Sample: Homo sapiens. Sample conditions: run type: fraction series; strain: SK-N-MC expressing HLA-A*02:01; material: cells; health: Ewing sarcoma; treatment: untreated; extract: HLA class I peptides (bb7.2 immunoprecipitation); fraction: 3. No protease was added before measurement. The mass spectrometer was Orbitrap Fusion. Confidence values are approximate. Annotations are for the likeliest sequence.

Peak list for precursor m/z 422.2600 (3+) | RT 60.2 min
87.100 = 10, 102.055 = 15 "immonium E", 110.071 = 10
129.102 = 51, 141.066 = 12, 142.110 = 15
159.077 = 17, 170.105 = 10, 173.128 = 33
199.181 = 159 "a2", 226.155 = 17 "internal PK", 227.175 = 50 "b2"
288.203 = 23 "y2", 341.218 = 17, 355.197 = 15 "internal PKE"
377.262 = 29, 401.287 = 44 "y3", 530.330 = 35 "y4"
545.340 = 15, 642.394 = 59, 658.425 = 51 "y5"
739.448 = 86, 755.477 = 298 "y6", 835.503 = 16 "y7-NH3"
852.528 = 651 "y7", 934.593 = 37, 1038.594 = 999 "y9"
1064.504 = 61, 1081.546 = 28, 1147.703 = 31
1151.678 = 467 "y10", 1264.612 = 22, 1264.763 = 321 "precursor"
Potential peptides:
#1 LLGEPPKEIRL [0.99]
Modifications: none
Elemental formula: C58H101N15O16
Calculated monoisotopic mass: 1263.7551 Da
Share of listed intensity explained: 85%
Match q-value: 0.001
Protein match: Ribonucleoprotein PTB-binding 2 (RAVER2, Q9HCJ3)
Organism: Homo sapiens